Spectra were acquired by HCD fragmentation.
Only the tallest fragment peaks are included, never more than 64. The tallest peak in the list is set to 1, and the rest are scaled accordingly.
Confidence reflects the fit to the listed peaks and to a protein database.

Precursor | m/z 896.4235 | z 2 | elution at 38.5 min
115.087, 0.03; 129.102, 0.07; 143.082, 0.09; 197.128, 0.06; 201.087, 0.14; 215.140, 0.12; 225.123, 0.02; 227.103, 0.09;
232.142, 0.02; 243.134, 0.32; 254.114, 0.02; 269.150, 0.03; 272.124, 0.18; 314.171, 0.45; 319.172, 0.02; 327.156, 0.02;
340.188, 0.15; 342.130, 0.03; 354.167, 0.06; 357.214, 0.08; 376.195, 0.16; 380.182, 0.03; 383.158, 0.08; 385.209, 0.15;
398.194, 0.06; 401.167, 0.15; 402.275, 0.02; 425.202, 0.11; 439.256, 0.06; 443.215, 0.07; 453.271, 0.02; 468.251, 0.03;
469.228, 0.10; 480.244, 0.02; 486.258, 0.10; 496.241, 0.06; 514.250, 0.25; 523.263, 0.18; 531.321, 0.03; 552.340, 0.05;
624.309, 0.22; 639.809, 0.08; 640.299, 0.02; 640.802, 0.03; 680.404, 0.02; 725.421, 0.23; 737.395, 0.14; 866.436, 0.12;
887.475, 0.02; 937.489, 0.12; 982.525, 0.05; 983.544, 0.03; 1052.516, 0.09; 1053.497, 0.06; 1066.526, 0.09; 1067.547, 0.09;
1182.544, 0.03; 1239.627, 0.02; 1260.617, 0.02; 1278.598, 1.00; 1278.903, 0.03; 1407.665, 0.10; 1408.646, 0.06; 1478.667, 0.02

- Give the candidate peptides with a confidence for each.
    LEAAEPEDAELTFGSGR (0.99)

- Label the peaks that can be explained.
  - internal AA-CO, 115.087
- internal AA, 143.082
- internal EA, 201.087
- a2, 215.140
- b2-H2O, 225.123
- internal EP, 227.103
- y2, 232.142
- b2, 243.134
- internal EAA-H2O, 254.114
- internal EAA, 272.124
- b3, 314.171
- y3, 319.172
- internal PED, 342.130
- a4, 357.214
- y4, 376.195
- b4, 385.209
- internal EAAE, 401.167
- a5, 486.258
- b5-H2O, 496.241
- b5, 514.250
- y5, 523.263
- y6, 624.309
- y12^2, 639.809
- y7, 737.395
- y8, 866.436
- y9, 937.489
- y10, 1052.516
- y12, 1278.598
- y14, 1478.667
Looks chimeric with: IPELVQEGAEPPEGVVK (2+, m/z 895.98): b3 340.188, y4 402.275, b4 453.271, b5 552.340, b6 680.404, y7 725.421, y10 982.525, y12 1239.627